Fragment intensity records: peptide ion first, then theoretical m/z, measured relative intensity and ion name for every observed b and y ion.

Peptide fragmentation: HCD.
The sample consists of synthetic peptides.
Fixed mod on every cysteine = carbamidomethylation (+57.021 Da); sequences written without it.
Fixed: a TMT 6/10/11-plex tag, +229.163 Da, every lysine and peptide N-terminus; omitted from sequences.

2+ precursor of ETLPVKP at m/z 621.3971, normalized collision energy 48
- 116.071,"2" y1
- 359.213,"81" b1
- 460.260,"100" b2
- 473.328,"35" y2
- 563.865,"2" b6^2
- 572.397,"12" y3
- 573.345,"50" b3
- 669.450,"22" y4
- 670.397,"8" b4
- 769.466,"8" b5
- 782.534,"2" y5

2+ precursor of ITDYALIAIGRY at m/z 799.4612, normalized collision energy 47
- 182.081,"4" y1
- 338.182,"5" y2
- 343.254,"28" b1
- 395.204,"7" y3
- 444.302,"9" b2
- 508.288,"4" y4
- 559.329,"77" b3
- 579.325,"8" y5
- 692.409,"5" y6
- 722.392,"58" b4
- 793.429,"100" b5
- 805.493,"3" y7
- 876.530,"36" y8
- 906.513,"52" b6
- 1019.597,"6" b7
- 1039.594,"24" y9
- 1090.635,"3" b8
- 1154.620,"4" y10
- 1255.668,"5" y11

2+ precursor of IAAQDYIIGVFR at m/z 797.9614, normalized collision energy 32
- 175.119,"44" y1
- 322.187,"10" y2
- 343.254,"88" b1
- 414.291,"49" b2
- 421.256,"3" y3
- 478.277,"17" y4
- 485.328,"29" b3
- 591.361,"12" y5
- 613.387,"17" b4
- 704.445,"7" y6
- 728.414,"100" b5
- 867.509,"100" y7
- 891.477,"38" b6
- 982.536,"16" y8
- 1004.561,"35" b7
- 1110.594,"19" y9
- 1117.646,"18" b8
- 1174.667,"16" b9
- 1181.631,"31" y10
- 1252.668,"81" y11
- 1273.735,"11" b10
- 1420.804,"9" b11

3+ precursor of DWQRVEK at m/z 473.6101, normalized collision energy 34
- 302.697,"2" y3^2
- 345.197,"62" b1
- 376.276,"39" y1
- 380.748,"6" y4^2
- 408.222,"20" b4^2
- 444.777,"5" y5^2
- 457.756,"4" b5^2
- 505.318,"49" y2
- 522.277,"14" b6^2
- 531.276,"84" b2
- 537.817,"100" y6^2
- 604.387,"30" y3
- 659.335,"10" b3

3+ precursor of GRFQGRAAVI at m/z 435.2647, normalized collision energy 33
- 132.102,"100" y1
- 222.150,"39" b2^2
- 231.170,"22" y2
- 359.714,"11" b4^2
- 388.224,"6" b5^2
- 466.275,"6" b6^2
- 537.312,"22" b8^2
- 586.367,"22" y6
- 586.846,"11" b9^2
- 590.361,"11" b3
- 714.426,"11" y7
- 861.494,"17" y8

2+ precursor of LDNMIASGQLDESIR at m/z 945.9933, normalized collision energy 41
- 175.119,"68" y1
- 288.203,"11" y2
- 343.254,"29" b1
- 375.235,"41" y3
- 458.281,"83" b2
- 504.278,"100" y4
- 572.324,"60" b3
- 619.305,"8" y5
- 703.365,"60" b4
- 732.389,"5" y6
- 816.449,"30" b5
- 860.447,"2" y7
- 887.486,"18" b6
- 917.469,"8" y8
- 974.518,"6" b7
- 1004.501,"8" y9
- 1031.539,"6" b8
- 1075.538,"14" y10
- 1159.598,"6" b9
- 1188.622,"7" y11
- 1319.662,"3" y12
- 1387.709,"2" b11
- 1433.705,"7" y13
- 1548.732,"2" y14

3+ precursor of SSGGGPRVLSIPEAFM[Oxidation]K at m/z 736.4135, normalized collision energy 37
- 317.202,"50" b1
- 376.276,"100" y1
- 414.730,"75" b7^2
- 484.260,"25" y6^2
- 564.322,"75" b10^2
- 575.299,"50" b5
- 620.864,"75" b11^2
- 733.912,"75" b13^2
- 769.430,"50" b14^2

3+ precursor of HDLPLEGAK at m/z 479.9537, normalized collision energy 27
- 224.160,"5" y2^2
- 241.632,"3" b2^2
- 252.671,"1" y3^2
- 298.174,"23" b3^2
- 317.192,"1" y4^2
- 346.700,"54" b4^2
- 367.229,"2" b1
- 376.276,"28" y1
- 403.242,"22" b5^2
- 422.260,"45" y6^2
- 447.313,"16" y2
- 467.763,"17" b6^2
- 478.803,"1" y7^2
- 482.256,"25" b2
- 496.274,"10" b7^2
- 504.334,"83" y3
- 595.340,"100" b3
- 633.377,"48" y4
- 746.461,"9" y5
- 805.477,"9" b5
- 843.514,"3" y6
- 934.520,"1" b6

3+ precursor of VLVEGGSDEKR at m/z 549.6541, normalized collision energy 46
- 175.119,"100" y1
- 266.692,"17" y2^2
- 329.239,"44" b1
- 331.213,"22" y3^2
- 432.243,"4" y5^2
- 442.323,"44" b2
- 489.264,"8" y7^2
- 532.377,"7" y2
- 541.391,"23" b3
- 553.786,"4" y8^2
- 603.320,"4" y9^2
- 659.862,"7" y10^2
- 661.419,"7" y3
- 670.434,"9" b4
- 727.455,"4" b5
- 977.521,"6" y7
- 1106.564,"7" y8
- 1318.716,"8" y10

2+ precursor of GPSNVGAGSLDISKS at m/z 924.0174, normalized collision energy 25
- 287.192,"17" b1
- 463.308,"11" y2
- 471.276,"4" b3
- 550.340,"24" y3
- 585.319,"16" b4
- 663.424,"79" y4
- 684.388,"35" b5
- 741.409,"7" b6
- 778.451,"13" y5
- 780.925,"25" y14^2
- 812.446,"19" b7
- 871.496,"100" b14^2
- 891.535,"4" y6
- 956.500,"7" b9
- 1035.588,"13" y8
- 1069.584,"8" b10
- 1106.625,"4" y9
- 1163.647,"25" y10
- 1184.611,"44" b11
- 1262.715,"5" y11
- 1297.695,"7" b12

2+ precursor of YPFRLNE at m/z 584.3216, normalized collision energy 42
- 148.060,"4" y1
- 262.103,"9" y2
- 393.234,"100" b1
- 397.232,"20" b4^2
- 453.774,"4" b5^2
- 490.286,"9" b2
- 510.795,"4" b6^2
- 531.289,"5" y4
- 637.355,"26" b3
- 678.357,"4" y5
- 775.410,"57" y6
- 793.456,"2" b4